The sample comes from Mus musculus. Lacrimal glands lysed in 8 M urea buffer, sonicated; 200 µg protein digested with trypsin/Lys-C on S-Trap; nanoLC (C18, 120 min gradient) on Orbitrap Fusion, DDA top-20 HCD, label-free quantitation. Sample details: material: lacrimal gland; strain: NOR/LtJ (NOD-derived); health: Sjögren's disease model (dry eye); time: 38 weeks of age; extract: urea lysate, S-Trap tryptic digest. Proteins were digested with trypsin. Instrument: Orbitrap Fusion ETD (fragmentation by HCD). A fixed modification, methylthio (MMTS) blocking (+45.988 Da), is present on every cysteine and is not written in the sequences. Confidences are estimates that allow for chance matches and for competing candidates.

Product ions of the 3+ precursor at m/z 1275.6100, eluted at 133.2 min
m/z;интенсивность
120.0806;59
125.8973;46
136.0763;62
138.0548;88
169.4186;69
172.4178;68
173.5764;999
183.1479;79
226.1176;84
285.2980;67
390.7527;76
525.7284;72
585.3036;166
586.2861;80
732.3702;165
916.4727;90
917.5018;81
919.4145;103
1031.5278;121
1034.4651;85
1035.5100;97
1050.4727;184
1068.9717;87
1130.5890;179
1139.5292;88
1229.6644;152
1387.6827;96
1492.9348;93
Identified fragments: 585.30 = y5+ | 732.37 = y6+ +F | 1031.53 = y9+ +DAI | 1130.59 = y10+ +V | 1229.66 = y11+ +V | 919.41 = b8+ | 1050.47 = b9+ +M | 120.08 = immonium F | 136.08 = immonium Y
Candidate peptides:
- M[Oxidation]DIPFLGEMPPEPMMVDELYELVVDAIFGFSFK with an M+2 precursor [20%]
- MDIP[Oxidation]FLGEMPPEPMMVDELYELVVDAIFGFSFK with an M+2 precursor [20%]
- MDIPFLGEM[Oxidation]PPEPMMVDELYELVVDAIFGFSFK with an M+2 precursor [10%]
- none of these [50%]
Observed mass: 3823.808 Da (M+2 peak)